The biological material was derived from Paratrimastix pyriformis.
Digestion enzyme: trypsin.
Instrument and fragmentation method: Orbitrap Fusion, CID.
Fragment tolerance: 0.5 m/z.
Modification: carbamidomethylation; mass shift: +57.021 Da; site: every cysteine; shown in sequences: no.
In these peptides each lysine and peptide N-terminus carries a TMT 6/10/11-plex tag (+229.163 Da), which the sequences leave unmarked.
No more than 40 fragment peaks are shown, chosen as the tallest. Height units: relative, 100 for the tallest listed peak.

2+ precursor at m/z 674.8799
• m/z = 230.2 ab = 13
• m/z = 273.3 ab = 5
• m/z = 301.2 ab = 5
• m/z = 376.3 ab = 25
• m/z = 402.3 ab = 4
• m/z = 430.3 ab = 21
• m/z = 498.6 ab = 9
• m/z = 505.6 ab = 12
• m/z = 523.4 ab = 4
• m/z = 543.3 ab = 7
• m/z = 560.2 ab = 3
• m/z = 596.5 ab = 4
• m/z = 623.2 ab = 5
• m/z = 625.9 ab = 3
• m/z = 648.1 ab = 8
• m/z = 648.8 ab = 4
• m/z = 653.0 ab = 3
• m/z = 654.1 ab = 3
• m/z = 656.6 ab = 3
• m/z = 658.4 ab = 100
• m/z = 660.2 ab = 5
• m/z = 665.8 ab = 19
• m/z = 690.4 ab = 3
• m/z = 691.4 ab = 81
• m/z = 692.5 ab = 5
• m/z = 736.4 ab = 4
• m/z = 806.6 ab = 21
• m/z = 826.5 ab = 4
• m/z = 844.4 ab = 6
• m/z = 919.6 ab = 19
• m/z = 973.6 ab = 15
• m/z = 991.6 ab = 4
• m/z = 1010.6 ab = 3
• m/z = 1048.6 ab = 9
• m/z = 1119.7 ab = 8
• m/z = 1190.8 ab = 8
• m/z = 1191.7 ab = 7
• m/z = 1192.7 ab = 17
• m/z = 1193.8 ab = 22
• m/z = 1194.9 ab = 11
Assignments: 273.3 is a1, 301.2 is b1, 376.3 is y1, 402.3 is a2, 430.3 is b2, 543.3 is b3, 658.4 is b4, 665.8 is precursor-H2O^2, 691.4 is y3, 692.5 is y3 iso1, 806.6 is y4, 826.5 is b5-H2O, 844.4 is b5, 919.6 is y5, 973.6 is b6, 1048.6 is y6
Possible sequences:
* AEIDWEK (99%)
PTMs: only the fixed ones
Calculated mass: 1347.7440 Da
Share of listed intensity explained: 67%
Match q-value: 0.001
Measured neutral mass: 1347.745 Da
Cleavage: one end was not made by the enzyme
Order not shown by the fragments: none